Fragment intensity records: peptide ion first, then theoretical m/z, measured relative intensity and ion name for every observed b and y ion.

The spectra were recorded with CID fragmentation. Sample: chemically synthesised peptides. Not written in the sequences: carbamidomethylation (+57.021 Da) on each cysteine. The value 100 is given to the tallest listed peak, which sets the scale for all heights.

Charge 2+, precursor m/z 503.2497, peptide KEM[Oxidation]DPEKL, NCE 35
258.145 : 1 [b2]
260.197 : 11 [y2]
301.163 : 1 [y5^2+]
309.134 : 1 [b5^2+]
373.655 : 8 [b6^2+]
389.239 : 3 [y3]
405.180 : 4 [b3]
437.702 : 20 [b7^2+]
439.202 : 11 [y7^2+]
486.292 : 100 [y4]
520.207 : 76 [b4]
601.319 : 5 [y5]
617.260 : 2 [b5]
746.303 : 46 [b6]
748.355 : 6 [y6]
874.398 : 8 [b7]
877.397 : 9 [y7]

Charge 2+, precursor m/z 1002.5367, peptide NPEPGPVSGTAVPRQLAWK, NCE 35
333.192 : 2 [y2]
341.146 : 3 [b3]
404.229 : 1 [y3]
438.198 : 1 [b4]
495.220 : 1 [b5]
517.313 : 1 [y4]
534.819 : 1 [y9^2+]
585.343 : 1 [y10^2+]
592.273 : 1 [b6]
645.372 : 1 [y5]
657.370 : 1 [y12^2+]
680.354 : 1 [b14^2+]
691.341 : 1 [b7]
744.384 : 1 [b15^2+]
755.430 : 3 [y14^2+]
778.373 : 1 [b8]
783.941 : 4 [y15^2+]
800.926 : 2 [b16^2+]
832.468 : 100 [y16^2+]
835.394 : 1 [b9]
836.444 : 1 [b17^2+]
896.989 : 22 [y17^2+]
898.526 : 25 [y7]
929.484 : 9 [b18^2+]
936.442 : 2 [b10]
945.515 : 16 [y18^2+]
997.594 : 1 [y8]
1007.479 : 1 [b11]
1068.631 : 3 [y9]
1106.548 : 6 [b12]
1169.679 : 1 [y10]
1203.600 : 1 [b13]
1226.700 : 4 [y11]
1313.732 : 6 [y12]
1359.702 : 1 [b14]
1412.801 : 1 [y13]
1487.760 : 1 [b15]
1509.854 : 3 [y14]
1566.875 : 2 [y15]
1600.844 : 1 [b16]
1663.928 : 12 [y16]
1671.881 : 3 [b17]
1792.970 : 1 [y17]

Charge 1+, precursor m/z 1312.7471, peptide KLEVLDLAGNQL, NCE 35
371.229 : 1 [b3]
374.203 : 1 [y3]
431.225 : 1 [y4]
470.297 : 4 [b4]
502.262 : 2 [y5]
583.381 : 16 [b5]
615.346 : 4 [y6]
698.408 : 55 [b6]
730.373 : 3 [y7]
811.492 : 42 [b7]
843.457 : 5 [y8]
882.529 : 81 [b8]
939.551 : 23 [b9]
942.525 : 3 [y9]
1053.594 : 51 [b10]
1071.568 : 3 [y10]
1181.652 : 100 [b11]
1184.652 : 3 [y11]

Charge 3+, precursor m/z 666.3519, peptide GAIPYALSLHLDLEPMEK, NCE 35
204.102 : 1 [y3^2+]
242.150 : 3 [b3]
276.155 : 1 [y2]
317.149 : 1 [y5^2+]
339.203 : 1 [b4]
407.196 : 1 [y3]
431.205 : 1 [y7^2+]
487.747 : 1 [y8^2+]
502.266 : 1 [b5]
504.249 : 1 [y4]
512.285 : 1 [b10^2+]
556.276 : 1 [y9^2+]
568.827 : 1 [b11^2+]
573.303 : 1 [b6]
612.818 : 1 [y10^2+]
626.340 : 1 [b12^2+]
633.291 : 1 [y5]
656.334 : 3 [y11^2+]
682.882 : 1 [b13^2+]
686.387 : 1 [b7]
712.876 : 1 [y12^2+]
746.375 : 1 [y6]
747.404 : 1 [b14^2+]
748.395 : 1 [y13^2+]
773.419 : 1 [b8]
829.927 : 2 [y14^2+]
861.402 : 1 [y7]
861.450 : 1 [b16^2+]
878.453 : 100 [y15^2+]
886.503 : 1 [b9]
925.971 : 1 [b17^2+]
934.995 : 2 [y16^2+]
970.514 : 1 [y17^2+]
974.486 : 1 [y8]
1023.562 : 1 [b10]
1111.545 : 1 [y9]
1136.646 : 1 [b11]
1251.673 : 1 [b12]
1424.745 : 1 [y12]
1493.800 : 1 [b14]
1495.782 : 1 [y13]

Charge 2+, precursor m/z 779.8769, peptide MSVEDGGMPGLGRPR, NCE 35
272.172 : 3 [y2]
318.148 : 1 [b3]
376.730 : 8 [y7^2+]
428.273 : 1 [y3]
442.250 : 2 [y8^2+]
447.191 : 1 [b4]
470.761 : 1 [y9^2+]
485.294 : 3 [y4]
499.272 : 100 [y10^2+]
556.785 : 10 [y11^2+]
562.218 : 1 [b5]
598.378 : 1 [y5]
619.239 : 1 [b6]
621.306 : 2 [y12^2+]
655.400 : 2 [y6]
676.261 : 2 [b7]
714.357 : 3 [y14^2+]
752.453 : 15 [y7]
807.301 : 1 [b8]
883.493 : 1 [y8]
904.354 : 1 [b9]
940.515 : 1 [y9]
961.375 : 1 [b10]
997.536 : 5 [y10]
1074.459 : 1 [b11]
1112.563 : 1 [y11]
1241.606 : 1 [y12]
1287.582 : 5 [b13]
1340.674 : 1 [y13]
1384.635 : 1 [b14]

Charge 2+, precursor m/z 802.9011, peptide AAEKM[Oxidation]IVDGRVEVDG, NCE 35
272.124 : 3 [b3]
290.135 : 1 [y3]
366.188 : 1 [y7^2+]
380.207 : 1 [b7^2+]
400.219 : 5 [b4]
419.177 : 2 [y4]
466.231 : 2 [b9^2+]
473.235 : 1 [y9^2+]
518.246 : 4 [y5]
544.282 : 3 [b10^2+]
547.254 : 8 [b5]
593.816 : 5 [b11^2+]
603.295 : 5 [y11^2+]
658.337 : 45 [b12^2+]
660.339 : 13 [b6]
667.343 : 23 [y12^2+]
674.347 : 6 [y6]
707.872 : 58 [b13^2+]
731.368 : 100 [y7]
759.407 : 23 [b7]
765.385 : 68 [b14^2+]
767.383 : 22 [y14^2+]
846.395 : 36 [y8]
874.434 : 52 [b8]
931.455 : 1 [b9]
945.464 : 32 [y9]
1058.548 : 28 [y10]
1087.556 : 6 [b10]
1186.625 : 5 [b11]
1205.583 : 23 [y11]
1315.667 : 2 [b12]
1333.678 : 1 [y12]
1414.736 : 1 [b13]

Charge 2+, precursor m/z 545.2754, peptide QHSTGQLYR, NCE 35
175.119 : 14 [y1]
256.117 : 2 [b5^2+]
266.125 : 16 [b2]
290.166 : 5 [y4^2+]
320.146 : 1 [b6^2+]
338.182 : 29 [y2]
353.157 : 11 [b3]
369.201 : 2 [y6^2+]
451.266 : 32 [y3]
454.204 : 9 [b4]
458.220 : 8 [b8^2+]
481.246 : 24 [y8^2+]
511.226 : 19 [b5]
579.325 : 8 [y4]
636.346 : 25 [y5]
639.284 : 7 [b6]
737.394 : 33 [y6]
752.369 : 9 [b7]
824.426 : 100 [y7]
915.432 : 6 [b8]
961.485 : 5 [y8]

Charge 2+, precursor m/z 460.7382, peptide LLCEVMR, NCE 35
175.119 : 47 [y1]
227.175 : 23 [b2]
267.639 : 1 [y4^2+]
306.159 : 7 [y2]
347.654 : 23 [y5^2+]
387.206 : 16 [b3]
404.196 : 26 [y6^2+]
405.228 : 10 [y3]
516.249 : 4 [b4]
534.270 : 17 [y4]
615.317 : 5 [b5]
694.301 : 100 [y5]
746.358 : 13 [b6]
807.385 : 5 [y6]

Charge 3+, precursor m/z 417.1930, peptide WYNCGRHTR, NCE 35
175.119 : 13 [y1]
207.116 : 2 [y3^2+]
276.167 : 5 [y2]
285.167 : 2 [y4^2+]
313.678 : 4 [y5^2+]
350.150 : 15 [b2]
393.693 : 15 [y6^2+]
413.226 : 15 [y3]
419.177 : 1 [b6^2+]
450.714 : 90 [y7^2+]
464.193 : 3 [b3]
487.706 : 32 [b7^2+]
532.246 : 100 [y8^2+]
538.230 : 23 [b8^2+]
624.224 : 1 [b4]
626.348 : 1 [y5]
786.379 : 1 [y6]
837.346 : 1 [b6]
1063.485 : 1 [y8]

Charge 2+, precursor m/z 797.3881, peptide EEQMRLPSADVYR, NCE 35
259.092 : 1 [b2]
338.182 : 2 [y2]
387.151 : 2 [b3]
404.203 : 1 [y7^2+]
437.251 : 65 [y3]
442.718 : 1 [b7^2+]
486.234 : 1 [b8^2+]
518.192 : 1 [b4]
538.796 : 2 [y9^2+]
552.278 : 3 [y4]
579.266 : 1 [b10^2+]
604.316 : 4 [y10^2+]
623.315 : 4 [y5]
628.801 : 1 [b11^2+]
668.346 : 45 [y11^2+]
674.293 : 11 [b5]
710.332 : 5 [b12^2+]
710.347 : 5 [y6]
732.867 : 34 [y12^2+]
787.377 : 10 [b6]
807.400 : 39 [y7]
884.429 : 1 [b7]
920.484 : 24 [y8]
971.461 : 2 [b8]
1042.499 : 5 [b9]
1076.585 : 1 [y9]
1157.526 : 100 [b10]
1207.625 : 1 [y10]
1256.594 : 9 [b11]
1335.684 : 1 [y11]
1419.657 : 11 [b12]

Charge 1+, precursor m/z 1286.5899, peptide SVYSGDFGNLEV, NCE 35
494.225 : 1 [b5]
531.277 : 1 [y5]
609.251 : 3 [b6]
678.346 : 15 [y6]
756.320 : 9 [b7]
793.373 : 3 [y7]
813.341 : 9 [b8]
850.394 : 9 [y8]
927.384 : 20 [b9]
937.426 : 19 [y9]
1040.468 : 100 [b10]
1100.490 : 41 [y10]
1169.511 : 89 [b11]
1199.558 : 1 [y11]